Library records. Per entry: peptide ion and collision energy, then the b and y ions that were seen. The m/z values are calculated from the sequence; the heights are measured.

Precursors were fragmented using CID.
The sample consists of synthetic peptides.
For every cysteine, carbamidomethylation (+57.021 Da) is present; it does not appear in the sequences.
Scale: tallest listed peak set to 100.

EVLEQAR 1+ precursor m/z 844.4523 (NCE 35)
342.202 : 3.0 b3
374.215 : 36.7 y3
471.245 : 7.6 b4
503.257 : 8.5 y4
599.304 : 18.2 b5
616.341 : 12.4 y5
670.341 : 13.8 b6
715.410 : 100.0 y6

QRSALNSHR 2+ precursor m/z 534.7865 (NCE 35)
175.119 : 23.2 y1
222.122 : 2.7 b4^2
257.130 : 3.3 y4^2
278.664 : 3.3 b5^2
285.167 : 5.0 b2
312.178 : 5.6 y2
313.672 : 3.0 y5^2
349.191 : 3.3 y6^2
372.199 : 3.7 b3
379.201 : 9.0 b7^2
392.707 : 31.5 y7^2
399.210 : 23.1 y3
443.236 : 12.6 b4
447.731 : 100.0 b8^2
470.757 : 56.4 y8^2
513.253 : 97.8 y4
556.320 : 8.2 b5
626.337 : 17.1 y5
670.363 : 13.7 b6
697.374 : 5.1 y6
757.395 : 4.2 b7
784.406 : 24.7 y7
894.454 : 15.6 b8
940.507 : 20.6 y8

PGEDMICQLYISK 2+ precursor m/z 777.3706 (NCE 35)
234.145 : 11.1 y2
284.124 : 13.0 b3
347.229 : 15.8 y3
376.221 : 4.0 y6^2
399.151 : 41.5 b4
456.236 : 1.0 y7^2
510.292 : 41.4 y4
530.192 : 16.1 b5
578.299 : 2.6 y9^2
623.376 : 13.6 y5
635.812 : 3.7 y10^2
643.276 : 24.9 b6
700.333 : 11.8 y11^2
728.844 : 6.2 y12^2
751.435 : 19.3 y6
803.306 : 8.9 b7
911.466 : 100.0 y7
931.365 : 13.1 b8
1024.550 : 47.3 y8
1044.449 : 32.5 b9
1155.590 : 50.2 y9
1207.512 : 23.5 b10
1270.617 : 18.6 y10
1320.596 : 31.7 b11
1399.660 : 6.1 y11
1407.628 : 11.1 b12
1456.681 : 7.2 y12